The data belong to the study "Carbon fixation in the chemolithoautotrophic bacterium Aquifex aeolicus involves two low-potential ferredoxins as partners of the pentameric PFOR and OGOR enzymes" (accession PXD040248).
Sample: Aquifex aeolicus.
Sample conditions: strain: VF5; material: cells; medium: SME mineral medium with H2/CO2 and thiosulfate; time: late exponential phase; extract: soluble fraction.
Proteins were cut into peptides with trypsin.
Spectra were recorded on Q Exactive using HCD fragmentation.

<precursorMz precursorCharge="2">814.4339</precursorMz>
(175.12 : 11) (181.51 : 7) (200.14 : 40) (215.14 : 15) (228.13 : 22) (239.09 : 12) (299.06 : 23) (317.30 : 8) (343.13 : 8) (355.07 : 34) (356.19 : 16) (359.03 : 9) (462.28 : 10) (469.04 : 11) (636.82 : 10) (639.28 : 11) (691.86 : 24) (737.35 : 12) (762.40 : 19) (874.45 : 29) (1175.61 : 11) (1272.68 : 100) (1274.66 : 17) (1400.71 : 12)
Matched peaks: y1 +R 175.12; y9 874.45; y12 +TSI 1175.61; y13 +P 1272.68; y14 +Q 1400.71; b2 +NI 228.13; b3 +Q 356.19; y14-H2O++ 691.86; a2 200.14
Putative peptide: NIQPTSIC[Propionamide]GLGAVAGR (confidence 35%); else anything else (confidence 65%)
Observed mass: 1626.853 Da